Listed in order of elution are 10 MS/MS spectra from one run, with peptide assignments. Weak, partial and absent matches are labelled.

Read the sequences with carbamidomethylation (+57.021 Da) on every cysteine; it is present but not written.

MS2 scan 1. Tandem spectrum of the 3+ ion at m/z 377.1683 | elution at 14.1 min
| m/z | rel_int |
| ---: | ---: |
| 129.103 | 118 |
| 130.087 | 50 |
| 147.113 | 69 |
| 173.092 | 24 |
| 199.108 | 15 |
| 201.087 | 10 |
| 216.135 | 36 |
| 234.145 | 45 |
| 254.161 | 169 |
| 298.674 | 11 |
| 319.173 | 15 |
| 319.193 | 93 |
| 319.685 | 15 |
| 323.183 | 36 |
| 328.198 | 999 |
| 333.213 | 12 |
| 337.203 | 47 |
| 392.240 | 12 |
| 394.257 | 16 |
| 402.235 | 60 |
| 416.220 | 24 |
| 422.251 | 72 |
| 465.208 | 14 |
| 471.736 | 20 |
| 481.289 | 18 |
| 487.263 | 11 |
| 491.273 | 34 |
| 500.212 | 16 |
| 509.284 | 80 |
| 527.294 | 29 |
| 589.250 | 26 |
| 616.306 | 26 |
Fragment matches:
173.092,a2
201.087,b2
319.173,y3
416.220,b4
465.208,y8(2+)
487.263,y5-H3PO4
616.306,y6-H3PO4
Best candidate: AESKES[Phospho]VGSR (low, 45%) or AES[Phospho]KESVGSR (low, 40%)
Positional isomers that this scan does not fully resolve.
From protein: Microtubule-associated protein 1S (MAP1S, Q66K74) | Position in protein: 470-479

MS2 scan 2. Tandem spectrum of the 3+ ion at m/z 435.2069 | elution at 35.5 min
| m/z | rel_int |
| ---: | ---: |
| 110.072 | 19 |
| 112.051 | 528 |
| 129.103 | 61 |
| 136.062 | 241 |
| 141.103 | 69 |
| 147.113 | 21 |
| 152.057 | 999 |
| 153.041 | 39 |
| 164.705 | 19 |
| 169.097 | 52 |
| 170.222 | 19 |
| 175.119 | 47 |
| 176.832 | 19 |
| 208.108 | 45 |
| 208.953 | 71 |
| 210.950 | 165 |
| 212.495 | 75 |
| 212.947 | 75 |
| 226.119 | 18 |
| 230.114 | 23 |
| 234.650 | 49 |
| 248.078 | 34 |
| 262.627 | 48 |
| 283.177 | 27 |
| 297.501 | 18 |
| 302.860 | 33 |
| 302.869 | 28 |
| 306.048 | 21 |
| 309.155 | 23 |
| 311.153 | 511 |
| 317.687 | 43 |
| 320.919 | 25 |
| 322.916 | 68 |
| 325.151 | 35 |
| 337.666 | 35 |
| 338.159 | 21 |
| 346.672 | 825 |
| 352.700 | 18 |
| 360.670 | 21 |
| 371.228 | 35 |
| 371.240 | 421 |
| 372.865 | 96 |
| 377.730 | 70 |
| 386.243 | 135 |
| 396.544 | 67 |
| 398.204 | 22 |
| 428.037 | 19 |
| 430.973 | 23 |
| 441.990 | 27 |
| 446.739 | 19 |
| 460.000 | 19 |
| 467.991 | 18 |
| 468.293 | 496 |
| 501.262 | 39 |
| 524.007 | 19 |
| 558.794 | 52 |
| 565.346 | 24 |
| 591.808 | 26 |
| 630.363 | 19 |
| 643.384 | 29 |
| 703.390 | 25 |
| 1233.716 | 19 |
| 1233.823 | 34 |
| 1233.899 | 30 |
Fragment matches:
141.103,a2
169.097,b2
175.119,y1
234.650,y4(2+)
283.177,y5(2+)
317.687,y6-H3PO4(2+)
371.240,y3
398.204,b4
468.293,y4
565.346,y5
Best candidate: APQTSSS[Phospho]PPPVR (medium, 80%) or APQTS[Phospho]SSPPPVR (very low, 10%) or APQTSS[Phospho]SPPPVR (very low, 5%)
Positional isomers that this scan does not fully resolve.
From protein: Serine/arginine repetitive matrix protein 1 (SRRM1, Q8IYB3) | Position in protein: 690-701

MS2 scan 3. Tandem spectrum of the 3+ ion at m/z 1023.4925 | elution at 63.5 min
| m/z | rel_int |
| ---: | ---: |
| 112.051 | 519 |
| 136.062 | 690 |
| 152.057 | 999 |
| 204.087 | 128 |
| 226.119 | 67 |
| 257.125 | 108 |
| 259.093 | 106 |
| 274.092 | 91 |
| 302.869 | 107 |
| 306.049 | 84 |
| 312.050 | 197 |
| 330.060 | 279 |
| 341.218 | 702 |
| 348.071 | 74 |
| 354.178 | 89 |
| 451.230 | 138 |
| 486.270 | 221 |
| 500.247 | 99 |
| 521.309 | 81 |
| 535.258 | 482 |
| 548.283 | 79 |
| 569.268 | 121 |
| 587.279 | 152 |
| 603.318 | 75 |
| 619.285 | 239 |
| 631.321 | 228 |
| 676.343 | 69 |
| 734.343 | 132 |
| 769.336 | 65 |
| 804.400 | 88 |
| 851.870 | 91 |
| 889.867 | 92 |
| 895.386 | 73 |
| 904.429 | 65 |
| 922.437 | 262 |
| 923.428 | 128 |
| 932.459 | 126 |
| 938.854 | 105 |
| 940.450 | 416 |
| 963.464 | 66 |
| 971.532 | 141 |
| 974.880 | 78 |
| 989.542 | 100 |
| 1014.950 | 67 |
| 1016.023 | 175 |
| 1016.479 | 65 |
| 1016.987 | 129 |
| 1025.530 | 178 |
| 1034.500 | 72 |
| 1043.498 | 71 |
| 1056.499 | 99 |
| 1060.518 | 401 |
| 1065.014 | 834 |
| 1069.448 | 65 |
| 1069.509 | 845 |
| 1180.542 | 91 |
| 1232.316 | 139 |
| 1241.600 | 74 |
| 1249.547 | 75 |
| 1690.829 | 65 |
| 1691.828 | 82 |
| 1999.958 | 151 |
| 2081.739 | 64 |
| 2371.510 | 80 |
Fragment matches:
226.119,internal-PQ
257.125,internal-QQ
341.218,y3
354.178,b5-H2O
451.230,internal-PQQP
486.270,y9-H3PO4(2+)
500.247,b6
521.309,y5-H3PO4
535.258,y9(2+)
548.283,internal-PQQPP
569.268,b7-H2O
587.279,b7
619.285,y5
676.343,internal-PPPQQQ
922.437,b10-H2O
923.428,b10-NH3
940.450,b10
971.532,y9-H3PO4
1016.023,y18-H3PO4(2+)
1016.479,y17(2+)
1016.987,y17(2+) iso1
1056.499,y18-NH3(2+)
1065.014,y18(2+)
1069.509,y9
1180.542,y10-NH3
1241.600,y21(2+)
1999.958,b19
Best candidate: GSGVAQSPQQPPPQQQQQQPPQQPT[Phospho]PPK (fairly high, 90%)
Theoretical neutral mass: 3067.4513 Da | From protein: Phosphofurin acidic cluster sorting protein 1 (PACS1, Q6VY07) | Position in protein: 22-49

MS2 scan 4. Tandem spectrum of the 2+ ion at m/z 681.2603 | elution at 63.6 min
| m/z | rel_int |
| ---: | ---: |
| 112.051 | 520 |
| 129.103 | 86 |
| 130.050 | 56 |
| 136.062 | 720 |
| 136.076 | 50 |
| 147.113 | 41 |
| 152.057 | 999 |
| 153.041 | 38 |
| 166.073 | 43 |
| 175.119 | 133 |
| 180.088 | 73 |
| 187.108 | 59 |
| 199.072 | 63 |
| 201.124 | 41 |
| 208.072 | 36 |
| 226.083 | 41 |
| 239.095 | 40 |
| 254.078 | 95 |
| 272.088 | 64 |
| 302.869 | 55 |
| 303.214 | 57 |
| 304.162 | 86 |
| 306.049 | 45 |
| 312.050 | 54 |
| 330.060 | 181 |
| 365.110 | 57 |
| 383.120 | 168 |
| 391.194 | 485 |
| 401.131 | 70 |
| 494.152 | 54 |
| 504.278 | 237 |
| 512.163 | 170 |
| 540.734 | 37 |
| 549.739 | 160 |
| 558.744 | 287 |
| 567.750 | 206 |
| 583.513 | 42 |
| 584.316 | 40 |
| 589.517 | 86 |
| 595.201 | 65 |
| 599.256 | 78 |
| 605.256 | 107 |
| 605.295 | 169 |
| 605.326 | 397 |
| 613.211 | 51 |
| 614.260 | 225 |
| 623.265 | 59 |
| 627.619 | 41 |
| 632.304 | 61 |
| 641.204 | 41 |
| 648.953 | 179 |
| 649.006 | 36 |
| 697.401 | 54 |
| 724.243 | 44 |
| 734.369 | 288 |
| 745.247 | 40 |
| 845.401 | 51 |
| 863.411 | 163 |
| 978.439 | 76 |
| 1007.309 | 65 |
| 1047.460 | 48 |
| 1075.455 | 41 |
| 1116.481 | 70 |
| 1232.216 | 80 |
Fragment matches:
130.050,b1
175.119,y1
199.072,b2-H2O
304.162,y2
391.194,y3
401.131,b4-H3PO4
504.278,y4
567.750,y10-H3PO4(2+)
605.326,y5
734.369,y6
845.401,y7-H2O
863.411,y7
978.439,y8
1047.460,y9-H3PO4
Best candidate: [Acetyl]-SSS[Phospho]DEETLSER (medium, 70%) or [Acetyl]-SS[Phospho]SDEETLSER (very low, 25%)
Positional isomers that this scan does not fully resolve.
From protein: Microtubule-actin cross-linking factor 1, isoforms 1/2/3/4/5 (MACF1, Q9UPN3) | Position in protein: 2-12

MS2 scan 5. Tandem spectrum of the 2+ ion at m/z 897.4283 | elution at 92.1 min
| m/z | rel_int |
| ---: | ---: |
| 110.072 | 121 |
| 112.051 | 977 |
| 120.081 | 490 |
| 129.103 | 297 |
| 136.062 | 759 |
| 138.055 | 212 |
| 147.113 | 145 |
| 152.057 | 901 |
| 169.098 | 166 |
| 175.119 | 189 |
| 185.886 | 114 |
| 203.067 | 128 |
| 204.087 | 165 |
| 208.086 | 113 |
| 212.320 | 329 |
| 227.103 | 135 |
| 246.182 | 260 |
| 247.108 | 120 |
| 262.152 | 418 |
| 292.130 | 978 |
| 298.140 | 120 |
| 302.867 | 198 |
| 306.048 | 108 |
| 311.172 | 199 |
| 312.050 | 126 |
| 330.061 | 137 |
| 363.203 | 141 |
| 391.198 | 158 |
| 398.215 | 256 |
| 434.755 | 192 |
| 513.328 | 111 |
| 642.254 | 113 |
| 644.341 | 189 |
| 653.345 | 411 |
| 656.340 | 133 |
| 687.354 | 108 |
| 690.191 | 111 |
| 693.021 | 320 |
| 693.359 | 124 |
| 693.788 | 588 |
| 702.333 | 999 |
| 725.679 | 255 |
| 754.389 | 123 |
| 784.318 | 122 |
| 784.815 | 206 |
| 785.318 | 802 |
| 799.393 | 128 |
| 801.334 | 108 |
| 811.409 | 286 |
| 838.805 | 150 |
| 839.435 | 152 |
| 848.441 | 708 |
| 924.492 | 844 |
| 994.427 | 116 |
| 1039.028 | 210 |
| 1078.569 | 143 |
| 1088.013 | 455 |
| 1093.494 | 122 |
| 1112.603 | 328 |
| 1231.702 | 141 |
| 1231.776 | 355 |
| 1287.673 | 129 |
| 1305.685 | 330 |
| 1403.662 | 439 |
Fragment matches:
110.072,Imm-H
120.081,Imm-F
129.103,y1-H2O
147.113,y1
246.182,y2
292.130,b3
311.172,internal-VPN
363.203,a4
391.198,b4
653.345,y12-H3PO4(2+)
702.333,y12(2+)
848.441,p-H3PO4(2+)
994.427,y8
1093.494,y9
1305.685,y12-H3PO4
1403.662,y12
Best candidate: SGFVPNVVHS[Phospho]SEEVVK (medium, 70%) or SGFVPNVVHSS[Phospho]EEVVK (very low, 20%)
Positional isomers that this scan does not fully resolve.
From protein: Ras-related protein Rab-39B (RAB39B, Q96DA2) | Position in protein: 191-206

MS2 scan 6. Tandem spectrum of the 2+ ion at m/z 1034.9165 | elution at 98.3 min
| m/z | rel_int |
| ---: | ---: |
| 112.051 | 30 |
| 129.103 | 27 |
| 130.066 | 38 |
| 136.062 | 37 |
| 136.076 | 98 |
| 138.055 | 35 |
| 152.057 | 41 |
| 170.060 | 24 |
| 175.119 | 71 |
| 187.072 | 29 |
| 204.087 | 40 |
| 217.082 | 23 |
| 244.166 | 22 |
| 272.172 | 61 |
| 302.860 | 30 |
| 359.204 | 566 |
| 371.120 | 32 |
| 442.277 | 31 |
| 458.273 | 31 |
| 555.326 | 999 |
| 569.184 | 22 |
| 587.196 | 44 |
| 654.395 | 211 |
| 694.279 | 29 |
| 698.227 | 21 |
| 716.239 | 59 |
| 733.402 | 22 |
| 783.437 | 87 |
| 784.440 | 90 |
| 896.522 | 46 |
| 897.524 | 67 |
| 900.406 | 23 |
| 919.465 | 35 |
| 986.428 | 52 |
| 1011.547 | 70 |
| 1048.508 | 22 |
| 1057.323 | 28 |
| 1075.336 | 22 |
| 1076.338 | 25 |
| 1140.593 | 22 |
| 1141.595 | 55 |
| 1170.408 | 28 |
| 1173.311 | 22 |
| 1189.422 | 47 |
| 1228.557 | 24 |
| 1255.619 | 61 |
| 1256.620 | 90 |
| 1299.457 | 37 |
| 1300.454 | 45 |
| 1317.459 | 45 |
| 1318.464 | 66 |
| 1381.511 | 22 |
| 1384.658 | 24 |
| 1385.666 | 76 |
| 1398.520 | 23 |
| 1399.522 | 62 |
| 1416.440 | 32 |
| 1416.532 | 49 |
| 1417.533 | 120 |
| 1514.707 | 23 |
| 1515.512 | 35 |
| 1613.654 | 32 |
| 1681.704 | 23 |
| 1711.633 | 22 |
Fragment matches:
175.119,y1
217.082,internal-SE
359.204,y3
371.120,b4-H2O
458.273,y4
555.326,y5
587.196,b6-H3PO4
654.395,y6
716.239,b7-H3PO4
783.437,y7
896.522,y8
1011.547,y9
1075.336,b10-H3PO4
1076.338,b10-H3PO4 iso1
1140.593,y10
1173.311,b10
1255.619,y11
1256.620,y11 iso1
1317.459,b12-H3PO4
1318.464,b12-H3PO4 iso1
1384.658,y12
1416.532,b13-H3PO4
Best candidate: GDSES[Phospho]EEDEDLEVPVPSR (medium, 75%) or GDS[Phospho]ESEEDEDLEVPVPSR (very low, 20%)
Positional isomers that this scan does not fully resolve.
From protein: cAMP-dependent protein kinase type II-alpha regulatory subunit (PRKAR2A, P13861) | Position in protein: 76-93

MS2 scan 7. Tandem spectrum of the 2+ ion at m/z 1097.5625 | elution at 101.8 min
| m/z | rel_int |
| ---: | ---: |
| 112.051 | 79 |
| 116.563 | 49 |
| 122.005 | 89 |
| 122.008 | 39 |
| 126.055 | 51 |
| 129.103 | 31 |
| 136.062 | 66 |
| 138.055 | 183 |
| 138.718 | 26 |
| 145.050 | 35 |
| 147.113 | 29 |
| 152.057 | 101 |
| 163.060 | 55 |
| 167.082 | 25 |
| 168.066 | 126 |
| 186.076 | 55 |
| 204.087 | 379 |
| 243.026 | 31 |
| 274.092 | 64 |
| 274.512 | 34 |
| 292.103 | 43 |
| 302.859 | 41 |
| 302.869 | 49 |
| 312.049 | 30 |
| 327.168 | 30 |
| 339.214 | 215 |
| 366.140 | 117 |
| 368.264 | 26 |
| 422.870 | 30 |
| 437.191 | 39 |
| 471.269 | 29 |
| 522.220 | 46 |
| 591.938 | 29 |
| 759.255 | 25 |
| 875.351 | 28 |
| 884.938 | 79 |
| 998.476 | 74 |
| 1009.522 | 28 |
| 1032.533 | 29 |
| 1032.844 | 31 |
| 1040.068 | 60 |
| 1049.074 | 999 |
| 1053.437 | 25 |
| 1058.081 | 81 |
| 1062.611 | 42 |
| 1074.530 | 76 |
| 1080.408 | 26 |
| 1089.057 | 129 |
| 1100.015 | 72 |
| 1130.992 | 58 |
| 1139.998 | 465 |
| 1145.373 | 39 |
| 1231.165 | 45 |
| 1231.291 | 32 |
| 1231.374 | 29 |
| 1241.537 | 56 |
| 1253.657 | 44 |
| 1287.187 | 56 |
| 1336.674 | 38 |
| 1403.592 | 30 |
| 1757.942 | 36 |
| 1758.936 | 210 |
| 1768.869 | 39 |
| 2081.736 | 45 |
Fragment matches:
339.214,b3-H3PO4
437.191,b3
471.269,y5
1062.611,y12
1089.057,p-NH3(2+)
1757.942,y21
Best candidate: RLS[Phospho]PPGGSGSGVPGGGPLLPAAGR (low, 60%)

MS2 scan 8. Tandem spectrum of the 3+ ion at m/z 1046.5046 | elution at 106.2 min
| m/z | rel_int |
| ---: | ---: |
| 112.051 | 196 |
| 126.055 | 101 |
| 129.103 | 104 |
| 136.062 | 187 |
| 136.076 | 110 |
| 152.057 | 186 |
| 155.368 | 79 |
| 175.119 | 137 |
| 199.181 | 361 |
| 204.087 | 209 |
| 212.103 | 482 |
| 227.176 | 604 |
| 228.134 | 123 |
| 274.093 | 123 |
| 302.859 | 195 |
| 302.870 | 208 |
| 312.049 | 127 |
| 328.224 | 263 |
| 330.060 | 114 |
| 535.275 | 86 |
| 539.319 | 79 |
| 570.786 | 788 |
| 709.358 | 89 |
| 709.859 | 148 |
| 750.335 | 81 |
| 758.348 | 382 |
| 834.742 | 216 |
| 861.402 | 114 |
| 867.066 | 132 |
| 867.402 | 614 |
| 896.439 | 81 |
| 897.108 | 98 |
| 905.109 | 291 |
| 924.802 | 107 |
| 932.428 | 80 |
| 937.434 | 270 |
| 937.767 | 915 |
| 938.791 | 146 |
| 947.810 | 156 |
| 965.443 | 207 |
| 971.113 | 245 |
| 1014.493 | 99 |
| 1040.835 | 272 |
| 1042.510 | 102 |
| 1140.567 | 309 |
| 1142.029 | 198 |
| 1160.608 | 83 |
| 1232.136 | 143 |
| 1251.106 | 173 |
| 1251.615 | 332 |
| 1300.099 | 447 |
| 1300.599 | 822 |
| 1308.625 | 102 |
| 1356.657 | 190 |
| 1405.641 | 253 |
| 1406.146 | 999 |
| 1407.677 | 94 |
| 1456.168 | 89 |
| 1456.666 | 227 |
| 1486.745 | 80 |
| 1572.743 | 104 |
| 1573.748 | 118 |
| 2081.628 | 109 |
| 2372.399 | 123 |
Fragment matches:
136.076,Imm-Y
175.119,y1
199.181,a2
227.176,b2
328.224,b3
539.319,b5
570.786,y9(2+)
709.358,y12-H3PO4(2+)
709.859,y12-H3PO4(2+) iso1
758.348,y12(2+)
937.434,y26(3+)
971.113,y27(3+)
1040.835,p-NH3(3+)
1140.567,y9
1251.106,y24-H3PO4(2+)
1251.615,y24-H3PO4(2+) iso1
1300.099,y24(2+)
1300.599,y24(2+) iso1
1356.657,y26-H3PO4(2+)
1405.641,y26(2+)
1456.168,y27(2+)
1456.666,y27(2+) iso1
Best candidate: LLTPNPGYGTQAGPSPAPPT[Phospho]PPEEEDLRR (low, 60%)

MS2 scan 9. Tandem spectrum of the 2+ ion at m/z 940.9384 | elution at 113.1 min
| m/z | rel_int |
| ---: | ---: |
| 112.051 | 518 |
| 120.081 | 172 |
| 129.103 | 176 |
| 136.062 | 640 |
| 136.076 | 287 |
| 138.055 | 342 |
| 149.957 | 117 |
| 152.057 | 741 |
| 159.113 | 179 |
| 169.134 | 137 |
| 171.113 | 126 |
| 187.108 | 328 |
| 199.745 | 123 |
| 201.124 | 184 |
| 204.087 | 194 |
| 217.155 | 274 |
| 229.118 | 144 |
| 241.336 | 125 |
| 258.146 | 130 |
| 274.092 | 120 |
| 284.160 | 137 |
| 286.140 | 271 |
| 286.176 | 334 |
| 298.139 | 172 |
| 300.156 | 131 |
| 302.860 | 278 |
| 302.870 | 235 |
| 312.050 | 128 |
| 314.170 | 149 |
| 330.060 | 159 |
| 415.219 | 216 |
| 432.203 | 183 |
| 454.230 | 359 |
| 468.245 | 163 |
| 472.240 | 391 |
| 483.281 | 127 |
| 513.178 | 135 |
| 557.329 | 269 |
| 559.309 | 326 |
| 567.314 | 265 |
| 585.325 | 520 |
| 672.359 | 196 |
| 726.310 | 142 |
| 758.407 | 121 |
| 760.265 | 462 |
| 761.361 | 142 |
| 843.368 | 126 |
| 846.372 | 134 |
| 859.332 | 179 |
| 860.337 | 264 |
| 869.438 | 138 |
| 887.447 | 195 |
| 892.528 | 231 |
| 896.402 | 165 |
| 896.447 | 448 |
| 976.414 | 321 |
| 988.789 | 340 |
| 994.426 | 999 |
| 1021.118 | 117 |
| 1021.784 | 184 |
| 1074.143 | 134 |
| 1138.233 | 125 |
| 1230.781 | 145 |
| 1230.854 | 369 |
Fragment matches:
159.113,a2
187.108,b2
217.155,y2
258.146,internal-GIS
286.140,internal-VEG
286.176,b3
300.156,internal-EGI
415.219,b4
454.230,b5-H2O
472.240,b5
557.329,a6
559.309,y6
567.314,b6-H2O
585.325,b6
672.359,b7
726.310,y7
869.438,b9-H2O
887.447,b9
896.447,y10-H3PO4
976.414,y10-H2O
994.426,y10
Best candidate: SVVEGISSQPGNS[Phospho]PSGTVV (high, 98%)
Theoretical neutral mass: 1879.8565 Da | From protein: Dystrophia myotonica WD repeat-containing protein (DMWD, Q09019) | Position in protein: 656-674

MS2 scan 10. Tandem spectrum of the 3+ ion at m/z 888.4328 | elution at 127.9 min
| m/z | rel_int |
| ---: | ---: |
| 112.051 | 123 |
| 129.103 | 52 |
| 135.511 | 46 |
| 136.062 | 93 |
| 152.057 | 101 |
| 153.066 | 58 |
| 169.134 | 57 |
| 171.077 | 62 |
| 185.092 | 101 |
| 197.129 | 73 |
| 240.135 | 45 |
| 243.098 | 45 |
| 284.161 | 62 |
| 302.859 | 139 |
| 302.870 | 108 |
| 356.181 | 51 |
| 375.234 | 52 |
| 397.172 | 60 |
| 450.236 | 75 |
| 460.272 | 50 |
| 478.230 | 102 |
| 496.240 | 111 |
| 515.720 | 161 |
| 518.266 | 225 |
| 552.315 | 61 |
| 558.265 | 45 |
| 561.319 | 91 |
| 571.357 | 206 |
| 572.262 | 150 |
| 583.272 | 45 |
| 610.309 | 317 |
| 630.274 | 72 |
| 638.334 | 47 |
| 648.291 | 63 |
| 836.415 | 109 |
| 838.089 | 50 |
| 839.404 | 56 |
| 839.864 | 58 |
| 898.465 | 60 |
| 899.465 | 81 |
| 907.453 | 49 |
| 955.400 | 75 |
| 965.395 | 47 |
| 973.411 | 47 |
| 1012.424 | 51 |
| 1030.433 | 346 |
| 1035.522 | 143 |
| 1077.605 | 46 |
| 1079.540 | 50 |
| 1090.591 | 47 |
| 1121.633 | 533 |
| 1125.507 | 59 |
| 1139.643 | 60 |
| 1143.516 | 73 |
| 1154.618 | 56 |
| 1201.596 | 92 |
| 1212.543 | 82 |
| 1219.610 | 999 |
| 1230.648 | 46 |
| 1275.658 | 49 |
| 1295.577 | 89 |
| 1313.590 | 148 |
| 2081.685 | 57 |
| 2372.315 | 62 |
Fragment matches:
169.134,internal-PV-CO
185.092,internal-PS
197.129,internal-PV
284.161,internal-SPV
375.234,y3
397.172,b4-H2O
496.240,b5-H2O
518.266,y9(2+)
561.319,y11-H3PO4(2+)
571.357,y5
583.272,b6-H2O
610.309,y11(2+)
839.404,y7
955.400,b9-H2O
973.411,b9
1012.424,b10-H2O
1030.433,b10
1035.522,y9
1121.633,y11-H3PO4
1125.507,b11-H2O
1143.516,b11
1201.596,y11-H2O
1212.543,b12-H2O
1219.610,y11
1313.590,b13-H2O
Best candidate: EPTSVSENEGISTIPSPVTS[Phospho]PVLSR (medium, 75%) or EPTSVSENEGISTIPSPVT[Phospho]SPVLSR (very low, 15%)
Positional isomers that this scan does not fully resolve.
From protein: Phospholipase DDHD1 (DDHD1, Q8NEL9) | Position in protein: 708-732

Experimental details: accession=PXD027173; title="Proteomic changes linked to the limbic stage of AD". Organism(s): Homo sapiens. Postmortem brain regions affected in the limbic stage of Alzheimer's disease (Braak III-IV) were compared with control brains by global proteomics, acetylation stoichiometry and phosphoproteomics. The regions are total hippocampus, CA1, entorhinal cortex and perirhinal cortex. Only 7 runs are deposited here, all from Alzheimer's disease tissue, mostly phosphoproteome runs. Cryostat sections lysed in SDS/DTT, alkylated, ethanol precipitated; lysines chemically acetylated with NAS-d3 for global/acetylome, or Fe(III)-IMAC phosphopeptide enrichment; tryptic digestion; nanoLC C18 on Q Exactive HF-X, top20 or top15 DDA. Peptides were generated by digestion with trypsin. Method used for fragmentation: HCD.